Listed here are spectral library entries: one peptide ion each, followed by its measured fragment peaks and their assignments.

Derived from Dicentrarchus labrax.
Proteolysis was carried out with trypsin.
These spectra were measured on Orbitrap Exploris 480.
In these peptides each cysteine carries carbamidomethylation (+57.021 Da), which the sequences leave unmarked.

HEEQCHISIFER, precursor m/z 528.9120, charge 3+
120.081 274 Imm-F
129.102 510
130.086 107
131.081 999
133.043 140 Imm-C(cam)
136.076 91
141.066 112
141.102 58
143.082 78
143.118 63
147.113 185
155.081 101
159.077 608
159.112 39
169.097 36
173.092 208
173.128 52
175.119 271 y1
183.077 53
183.149 94
187.072 107
201.087 139
209.105 83
213.032 39
220.075 51
226.119 91 y3^2
244.093 54
244.129 63
248.070 243
256.128 97
266.161 81
267.109 61 b2
275.172 53
284.171 133
288.120 55
303.177 49
320.681 67
347.139 88
355.209 63
356.204 50
369.136 42
383.704 43
397.156 198
405.732 65
411.153 138 b6^2
427.178 48
440.243 47
451.238 48 y3
453.700 36
475.195 42
485.748 83
502.289 69
503.294 157
504.284 79
504.779 42
505.294 36
506.241 67
520.252 42
523.251 42
527.236 41
546.234 43
564.309 37 y4
570.213 50
570.833 45
576.815 39
620.367 144
622.331 37
631.327 69
639.284 54
640.357 218
641.369 50
644.339 42
651.347 376 y5
657.260 112
658.249 58
684.239 125 b5
685.234 42
698.416 171
711.392 321
719.803 35
724.343 43 y11^2
756.303 41
764.433 155 y6
791.349 91
793.327 38
805.446 47
810.462 200
821.294 60 b6
841.362 44
853.348 80
902.366 42
903.387 41
920.393 97
921.382 75
1003.423 61 b8-18
1067.427 62
1068.433 65
1213.574 44
1214.549 38
1277.560 53
Confidence in the match: 99%

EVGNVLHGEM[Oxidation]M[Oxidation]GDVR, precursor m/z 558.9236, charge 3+
120.081 63
127.050 134
129.102 340
130.086 51
133.043 41
136.076 55
138.091 54
141.102 32
143.117 32
147.113 105
155.117 36
156.102 58
157.133 34
166.061 53
172.072 252
175.119 175 y1
183.113 931
186.124 42
201.123 855 a2
211.108 261 b2-18
223.155 41
224.138 53
226.118 103
229.118 204 b2
234.123 33
243.145 33
251.150 146
268.128 32 b3-18
271.140 184 internal-VGN
274.187 999 y2
300.156 96
337.150 209
339.202 36
350.218 39 internal-VLH
354.177 83
382.171 93 b4-18
383.154 41 b4-17
436.221 65
446.237 118 y4
456.213 32
468.220 59
481.240 117 b5-18
487.225 168
493.288 41
500.219 267 y9-64^2
504.258 34
504.576 50
514.778 48
521.284 90
529.275 54 y5-64
530.268 181
532.217 268 y9^2
539.244 52
549.274 48
550.301 75
556.761 120 y10-64^2
561.754 46
562.249 34
588.761 171 y10^2
593.271 94 y5
593.755 58
594.260 60
606.288 104
631.364 39
638.294 91 y11^2
643.280 37
651.334 66
659.830 84
660.321 51
663.322 37
676.299 43
683.315 79
691.827 277 y13-64^2
695.315 44 y12^2
707.322 181
715.309 81 y13-17^2
723.826 269 y13^2
726.251 41
741.358 40
790.238 47
798.376 97
805.351 35 y7-64
820.402 52
839.334 35
856.354 55
862.371 252 y8-64
864.390 53
891.443 88
900.429 42
917.448 54 b9-18
926.370 241 y8
935.435 56
988.507 39
999.429 129 y9-64
1006.469 82
1063.429 100 y9
1064.446 58
1109.468 64
1110.458 35
1173.470 44
Confidence in the match: 99%

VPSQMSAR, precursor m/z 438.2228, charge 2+
126.055 14
129.066 29
129.102 69
130.086 44
141.066 17
147.077 14
147.113 80
157.097 97 internal-PS-28
169.061 41
169.134 131 a2
175.119 56 y1
185.092 121 internal-PS
186.089 12
197.128 81 b2
216.098 31 internal-SQ
221.103 11
240.098 27
242.187 15
246.156 17 y2
258.109 34
260.197 57
284.161 15 b3
286.117 31
287.639 14 y5-18^2
295.138 23 internal-PSQ-18
299.105 22
313.148 57 internal-PSQ
316.164 11 y3-17
322.107 12
322.611 17
330.624 22
333.188 95 y3
339.136 13
340.163 22 y6^2
348.639 18
357.159 11
370.244 21
371.230 36
379.684 40 y7-18^2
380.176 78 y7-17^2
388.258 21
388.689 999 y7^2
406.183 25
417.150 16
434.173 24 internal-SQMS
444.195 15
451.205 23
464.228 186 y4
481.242 12
482.266 14
498.761 12
499.288 68
517.297 86
562.239 30
575.263 35 y5-17
591.806 17
592.287 249 y5
616.359 13
640.257 11
643.210 22
660.239 71
661.305 37 y6-18
662.300 50
677.266 119
679.319 826 y6
689.303 47
758.354 15 y7-18
759.333 22
776.372 365 y7
Confidence in the match: 99%

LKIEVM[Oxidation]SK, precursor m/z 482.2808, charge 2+
120.081 70
129.102 999 y1-18
130.087 48 y1-17
132.079 18
133.043 13
136.076 14
143.118 14
147.113 72 y1
159.091 23
169.134 292
171.150 21
175.119 46
197.129 102
197.165 26
201.123 11
210.026 12
216.134 10 y2-18
225.160 18 b2-17
226.157 17
234.145 31 y2
242.186 105 b2
243.135 21
268.167 30
270.180 26
317.183 15 y3-64
324.146 10
342.203 21 internal-IEV
355.270 27 b3
381.180 50 y3
391.235 17
393.740 26 y7-64^2
416.250 25 y4-64
417.224 36 y7-17^2
417.731 11
425.740 132 y7^2
450.282 14 parent-64^2
450.708 25
463.203 38
464.195 37
480.250 70 y4
489.237 16 internal-IEVM[Oxidation]
545.289 38
566.235 76
591.282 18 y5-18
609.293 107 y5
658.378 193 y6-64
660.373 12
668.372 23
692.374 42
695.279 58
704.366 16 y6-18
722.377 306 y6
749.299 14
766.315 307
768.314 36
786.471 17 y7-64
850.478 21 y7
865.384 87
Confidence in the match: 99%

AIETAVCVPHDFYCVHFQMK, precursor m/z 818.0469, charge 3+
120.081 57 Imm-F
129.102 249 y1-18
130.086 58 y1-17
133.043 50 Imm-C(cam)
136.076 149 Imm-Y
145.097 28 internal-TA-28
147.113 128 y1
157.098 120
157.133 999 a2
159.092 35
173.092 42 internal-TA
175.120 28
185.092 38
185.128 381 b2
200.139 50
203.101 26 internal-ET-28
213.087 74 internal-ET-18
215.139 42 internal-IE-28
231.097 35 internal-ET
232.111 71
235.119 71 internal-PH
243.133 42 internal-IE
246.181 88
260.109 82
268.165 26
272.124 56
272.161 25 internal-TAV
278.153 46 y2
284.124 57 internal-ETA-18
302.134 54 internal-ETA
314.174 52 b3
318.144 29
331.143 59 internal-AVC
339.204 35
341.186 27
350.145 31 internal-PHD
355.208 26
383.194 44
397.210 38 b4-18
401.204 28 internal-ETAV
406.210 45 y3
415.222 30 b4
432.191 42 internal-TAVC
452.215 37
468.245 49 b5-18
543.219 27
553.280 90 y4
561.232 25
573.268 29
582.320 67
660.290 31
661.305 31
666.280 31
672.332 42
690.337 89 y5
691.325 35
756.328 65 y11^2
761.319 30
771.404 27
789.406 31 y6
795.858 25 y12-18^2
796.347 42 y12-17^2
804.857 337 y12^2
854.390 47 y13^2
868.444 35
877.445 25
917.508 267
932.411 24 y7-17
934.404 89 y14^2
949.442 53 y7
950.458 42
972.481 30
976.470 25
983.945 77 y15^2
1001.480 49
1002.471 28
1019.461 71 y16^2
1029.513 56
1030.501 35
1033.517 34
1034.477 42
1039.517 54
1056.440 32
1064.527 38
1069.993 83 y17^2
1092.515 29
1112.499 47 y8
1125.502 41 y18-18^2
1134.510 85 y18^2
1135.996 46
1206.586 29
1254.672 32
1259.570 72 y9
1331.565 36
1374.597 88 y10
1462.596 31
1463.618 29
1511.653 37 y11
1591.699 30 y12-17
1608.710 345 y12
Confidence in the match: 99%